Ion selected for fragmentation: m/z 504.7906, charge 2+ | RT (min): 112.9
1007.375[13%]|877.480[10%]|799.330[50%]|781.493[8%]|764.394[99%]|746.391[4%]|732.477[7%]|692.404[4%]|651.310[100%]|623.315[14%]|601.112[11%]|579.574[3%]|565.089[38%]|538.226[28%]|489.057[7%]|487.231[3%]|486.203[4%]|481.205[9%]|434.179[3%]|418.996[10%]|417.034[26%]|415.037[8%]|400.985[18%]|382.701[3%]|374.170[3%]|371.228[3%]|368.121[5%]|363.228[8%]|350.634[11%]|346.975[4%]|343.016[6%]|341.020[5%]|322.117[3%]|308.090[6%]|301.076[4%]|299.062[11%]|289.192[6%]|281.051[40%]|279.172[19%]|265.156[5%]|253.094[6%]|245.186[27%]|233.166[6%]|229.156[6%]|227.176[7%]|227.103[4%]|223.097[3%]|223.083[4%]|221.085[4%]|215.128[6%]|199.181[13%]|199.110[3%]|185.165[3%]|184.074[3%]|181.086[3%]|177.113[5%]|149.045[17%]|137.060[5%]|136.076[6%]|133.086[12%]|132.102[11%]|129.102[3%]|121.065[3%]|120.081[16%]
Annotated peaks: 132.102 is y1; 227.176 is y2-H2O; 245.186 is y2; 253.094 is b2; 368.121 is b3; 382.701 is b7++; 481.205 is b4; 538.226 is b5; 623.315 is a6; 651.310 is b6; 746.391 is b7-H2O; 764.394 is b7; 877.480 is b8
Sequence: DHDLGIILL
Estimated probability: 0.99
Next best: none close
Modified residues: none
Theoretical neutral mass: 1007.5651 Da
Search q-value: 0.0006
Measured neutral mass: 1007.567 Da

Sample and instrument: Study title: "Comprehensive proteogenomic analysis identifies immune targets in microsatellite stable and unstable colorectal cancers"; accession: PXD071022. Derived from Homo sapiens. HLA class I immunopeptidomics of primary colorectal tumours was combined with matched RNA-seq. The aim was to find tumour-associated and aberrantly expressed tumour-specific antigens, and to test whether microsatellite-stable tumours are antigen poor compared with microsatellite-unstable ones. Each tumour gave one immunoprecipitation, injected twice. Recorded for this sample: material: primary tumor tissue (colon); clinical group: colorectal adenocarcinoma; extract: HLA class I peptides (W6/32 immunoprecipitation). The peptides were analyzed without enzymatic digestion. Measurements were performed with Orbitrap Ascend as the instrument.